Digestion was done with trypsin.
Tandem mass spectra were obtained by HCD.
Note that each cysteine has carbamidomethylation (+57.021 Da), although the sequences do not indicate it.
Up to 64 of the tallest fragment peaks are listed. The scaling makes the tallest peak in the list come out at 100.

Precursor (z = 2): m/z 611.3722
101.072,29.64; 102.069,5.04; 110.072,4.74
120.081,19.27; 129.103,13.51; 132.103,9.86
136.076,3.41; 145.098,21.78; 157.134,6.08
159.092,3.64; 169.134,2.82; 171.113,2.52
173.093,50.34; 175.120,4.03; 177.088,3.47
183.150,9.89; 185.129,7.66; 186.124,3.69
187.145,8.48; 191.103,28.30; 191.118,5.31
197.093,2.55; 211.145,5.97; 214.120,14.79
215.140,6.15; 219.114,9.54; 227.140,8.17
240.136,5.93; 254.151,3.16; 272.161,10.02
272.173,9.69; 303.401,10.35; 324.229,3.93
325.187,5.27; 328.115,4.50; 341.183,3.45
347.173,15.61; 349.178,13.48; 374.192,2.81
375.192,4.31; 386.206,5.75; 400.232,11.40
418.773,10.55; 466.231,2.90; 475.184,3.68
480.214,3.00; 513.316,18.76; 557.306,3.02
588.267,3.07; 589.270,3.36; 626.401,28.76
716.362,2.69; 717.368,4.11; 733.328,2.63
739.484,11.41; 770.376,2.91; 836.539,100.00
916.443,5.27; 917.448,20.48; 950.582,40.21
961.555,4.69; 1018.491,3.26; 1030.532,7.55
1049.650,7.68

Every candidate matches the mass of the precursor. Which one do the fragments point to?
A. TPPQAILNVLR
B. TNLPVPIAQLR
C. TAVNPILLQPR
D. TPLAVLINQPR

Answer: C

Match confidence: 0.99
Identified fragments:
  836.539 y7
  173.093 b2
  101.072 Q immonium
  626.401 y5
  145.098 a2
  513.316 y4
  214.120 int. VN
  739.484 y6
  400.232 y3
  418.773 y7(2+)
  272.161 b3
  183.150 int. PI-CO
  272.173 y2
  1049.650 y9
  211.145 int. PI
  386.206 b4
  325.187 int. NPI
  175.120 y1
  324.229 int. PIL
  186.124 int. VN-CO
  254.151 b3-H2O
  466.231 b5-NH3
  171.113 int. AV